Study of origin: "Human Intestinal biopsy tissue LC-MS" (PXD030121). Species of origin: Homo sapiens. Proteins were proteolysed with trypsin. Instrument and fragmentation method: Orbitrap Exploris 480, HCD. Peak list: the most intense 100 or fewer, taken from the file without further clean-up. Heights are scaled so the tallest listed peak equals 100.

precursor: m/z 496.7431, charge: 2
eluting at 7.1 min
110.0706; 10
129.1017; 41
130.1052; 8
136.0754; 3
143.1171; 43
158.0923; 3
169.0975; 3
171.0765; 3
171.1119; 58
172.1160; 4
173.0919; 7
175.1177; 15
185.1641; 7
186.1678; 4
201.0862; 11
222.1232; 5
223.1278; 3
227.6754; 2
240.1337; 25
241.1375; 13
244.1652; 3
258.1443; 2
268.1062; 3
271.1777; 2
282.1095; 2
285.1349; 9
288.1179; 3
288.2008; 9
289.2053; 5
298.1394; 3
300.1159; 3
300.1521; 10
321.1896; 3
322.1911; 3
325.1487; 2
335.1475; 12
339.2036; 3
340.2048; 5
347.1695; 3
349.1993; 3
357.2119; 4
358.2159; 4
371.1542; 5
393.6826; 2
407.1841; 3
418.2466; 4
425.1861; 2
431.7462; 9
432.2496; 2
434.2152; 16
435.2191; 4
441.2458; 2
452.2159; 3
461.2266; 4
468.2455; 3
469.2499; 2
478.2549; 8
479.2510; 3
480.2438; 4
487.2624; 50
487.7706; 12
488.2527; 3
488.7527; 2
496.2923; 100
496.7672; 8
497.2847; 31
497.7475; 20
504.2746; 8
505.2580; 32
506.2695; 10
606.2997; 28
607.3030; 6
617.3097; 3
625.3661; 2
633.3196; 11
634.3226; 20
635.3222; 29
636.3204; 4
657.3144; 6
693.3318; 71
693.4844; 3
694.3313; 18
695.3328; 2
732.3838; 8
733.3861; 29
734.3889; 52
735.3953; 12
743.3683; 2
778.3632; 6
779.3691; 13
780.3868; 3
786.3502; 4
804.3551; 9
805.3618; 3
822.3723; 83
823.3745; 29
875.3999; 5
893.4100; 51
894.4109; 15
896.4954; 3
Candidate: VAESTAVC(+57.02)R [0.99]
PTMs: carbamidomethylation on C8
Formula: C39H69N13O15S
Share of listed intensity explained: 43%
Backbone bonds with an ion: 8 of 8
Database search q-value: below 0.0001
From protein: IgGFc-binding protein (FCGBP, Q9Y6R7)
Position in protein: 465-473
Species: Homo sapiens
Measured neutral mass: 991.472 Da
Cleavage: one end was not made by the enzyme
Order not shown by the fragments: none
Marked peaks: y(7) 822.3723; y(6) 693.3318; b(2) 171.1119; y(8) 893.4100; a(2) 143.1171; y(4) 505.2580; y(7) isotope 823.3745; y(5) 606.2997; y(6) isotope 694.3313; y(3) 434.2152; y(8) isotope 894.4109; y(1) 175.1177; y(2) 335.1475; internal AE 201.0862; b(3) 300.1521; y(7)-H2O 804.3551; internal TA 173.0919; y(5) isotope 607.3030; y(8)-H2O 875.3999; y(3) isotope 435.2191; b(2) isotope 172.1160; internal AES 288.1179; y(1)-NH3 158.0923; y(7)-H2O isotope 805.3618; y(6)++ 347.1695; y(6) 2nd isotope 695.3328